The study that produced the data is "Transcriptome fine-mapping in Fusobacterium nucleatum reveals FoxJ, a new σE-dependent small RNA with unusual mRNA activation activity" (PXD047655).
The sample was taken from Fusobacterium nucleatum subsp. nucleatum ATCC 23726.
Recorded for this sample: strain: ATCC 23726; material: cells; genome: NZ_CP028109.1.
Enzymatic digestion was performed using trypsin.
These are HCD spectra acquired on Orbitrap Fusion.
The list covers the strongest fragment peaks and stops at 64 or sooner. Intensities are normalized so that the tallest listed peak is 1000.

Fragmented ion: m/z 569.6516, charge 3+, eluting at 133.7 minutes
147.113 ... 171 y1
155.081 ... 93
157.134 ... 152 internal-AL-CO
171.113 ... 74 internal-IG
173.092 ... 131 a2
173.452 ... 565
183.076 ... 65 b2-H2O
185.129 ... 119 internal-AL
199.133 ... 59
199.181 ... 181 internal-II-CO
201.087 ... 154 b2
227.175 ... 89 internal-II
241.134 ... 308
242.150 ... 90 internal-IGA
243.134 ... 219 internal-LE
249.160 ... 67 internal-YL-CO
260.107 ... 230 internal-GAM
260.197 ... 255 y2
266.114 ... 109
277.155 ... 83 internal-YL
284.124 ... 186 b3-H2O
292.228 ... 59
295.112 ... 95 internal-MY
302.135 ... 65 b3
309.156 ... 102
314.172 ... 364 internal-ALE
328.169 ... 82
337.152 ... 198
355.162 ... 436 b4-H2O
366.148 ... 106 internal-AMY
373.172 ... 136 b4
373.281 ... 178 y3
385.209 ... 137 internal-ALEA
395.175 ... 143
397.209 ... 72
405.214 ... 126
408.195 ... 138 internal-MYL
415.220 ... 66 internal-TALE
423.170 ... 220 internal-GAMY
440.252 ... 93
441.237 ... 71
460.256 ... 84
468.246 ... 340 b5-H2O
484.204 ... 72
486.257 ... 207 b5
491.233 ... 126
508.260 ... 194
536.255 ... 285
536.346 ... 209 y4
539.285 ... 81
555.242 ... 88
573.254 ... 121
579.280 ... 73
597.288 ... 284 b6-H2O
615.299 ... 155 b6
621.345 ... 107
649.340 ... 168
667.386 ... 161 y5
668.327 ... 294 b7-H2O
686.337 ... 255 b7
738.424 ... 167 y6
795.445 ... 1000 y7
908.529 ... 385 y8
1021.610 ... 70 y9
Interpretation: EATALEAIIGAMYLLK 99%
Mods: none
Molecular formula: C78H131N17O23S
Calculated monoisotopic mass: 1705.9324 Da
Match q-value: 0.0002
Protein match: Mini-ribonuclease 3-like protein (mrnCL, Q8RIL0)
Residues: 98-113
Organism: Fusobacterium nucleatum
Observed mass: 1705.933 Da